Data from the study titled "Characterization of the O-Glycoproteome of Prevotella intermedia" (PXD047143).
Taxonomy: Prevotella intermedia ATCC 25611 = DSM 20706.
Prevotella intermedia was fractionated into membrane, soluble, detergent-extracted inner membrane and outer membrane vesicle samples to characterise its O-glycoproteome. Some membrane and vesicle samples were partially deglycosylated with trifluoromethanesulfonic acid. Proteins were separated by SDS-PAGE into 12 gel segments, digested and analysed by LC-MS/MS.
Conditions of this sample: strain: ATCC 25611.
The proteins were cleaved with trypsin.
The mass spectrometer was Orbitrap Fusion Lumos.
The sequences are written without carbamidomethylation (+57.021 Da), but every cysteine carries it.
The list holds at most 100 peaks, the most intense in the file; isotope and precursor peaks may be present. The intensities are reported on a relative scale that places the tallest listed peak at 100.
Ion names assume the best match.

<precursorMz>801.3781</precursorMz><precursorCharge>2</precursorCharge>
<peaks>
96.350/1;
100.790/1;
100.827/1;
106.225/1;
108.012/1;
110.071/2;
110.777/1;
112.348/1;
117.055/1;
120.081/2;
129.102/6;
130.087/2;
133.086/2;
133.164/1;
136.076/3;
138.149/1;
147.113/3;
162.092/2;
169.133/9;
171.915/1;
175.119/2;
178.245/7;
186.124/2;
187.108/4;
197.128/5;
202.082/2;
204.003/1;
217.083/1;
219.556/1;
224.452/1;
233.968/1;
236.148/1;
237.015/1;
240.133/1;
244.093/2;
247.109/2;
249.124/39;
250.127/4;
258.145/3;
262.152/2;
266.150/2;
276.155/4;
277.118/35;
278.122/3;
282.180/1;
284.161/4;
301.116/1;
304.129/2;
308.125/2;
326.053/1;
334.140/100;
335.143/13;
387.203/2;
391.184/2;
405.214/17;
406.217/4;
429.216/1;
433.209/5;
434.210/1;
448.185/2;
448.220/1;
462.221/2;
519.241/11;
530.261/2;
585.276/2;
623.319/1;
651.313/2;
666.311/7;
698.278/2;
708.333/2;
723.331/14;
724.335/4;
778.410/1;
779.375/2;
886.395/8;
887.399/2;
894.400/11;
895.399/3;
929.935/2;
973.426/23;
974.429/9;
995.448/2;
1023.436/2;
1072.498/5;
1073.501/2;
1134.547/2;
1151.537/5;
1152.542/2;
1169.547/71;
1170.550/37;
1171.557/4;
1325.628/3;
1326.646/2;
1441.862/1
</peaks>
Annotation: 334.140 (b3), 1169.547 (y11), 249.124 (a2), 1170.550 (y11 iso1), 277.118 (b2), 973.426 (y9), 405.214 (a4), 723.331 (y7), 335.143 (b3 iso1), 519.241 (y5), 974.429 (y9 iso1), 169.133 (internal-VP-CO), 886.395 (y8), 666.311 (y6), 129.102 (y1-H2O), 197.128 (internal-VP), 1072.498 (y10), 433.209 (b4), 1151.537 (y11-H2O), 1171.557 (y11 iso2), 724.335 (y7 iso1), 250.127 (a2 iso1), 187.108 (internal-VS), 284.161 (internal-PVS), 406.217 (a4 iso1), 276.155 (y2), 278.122 (b2 iso1), 136.076 (immonium Y), 1325.628 (y13), 258.145 (y2-H2O), 147.113 (y1), 120.081 (immonium F), 1152.542 (y11-H2O iso1), 887.399 (y8 iso1), 266.150 (internal-PVS-H2O), 651.313 (internal-PVSYGF), 462.221 (y4), 130.087 (y1-NH3), 244.093 (internal-GAD), 308.125 (internal-SYG), 1073.501 (y10 iso1), 391.184 (y3), 585.276 (y11++), 530.261 (b5), 434.210 (b4 iso1)
Peptide: (+26)-SYGVPVSYGFGADEK - highly likely, 85%; else anything else - less likely, 15%
Modifications: an acetaldehyde adduct on the N-terminus; Monoisotopic mass: 1600.7409 Da; Mass error: +0.4 ppm; Order not shown by the fragments: S1-Y2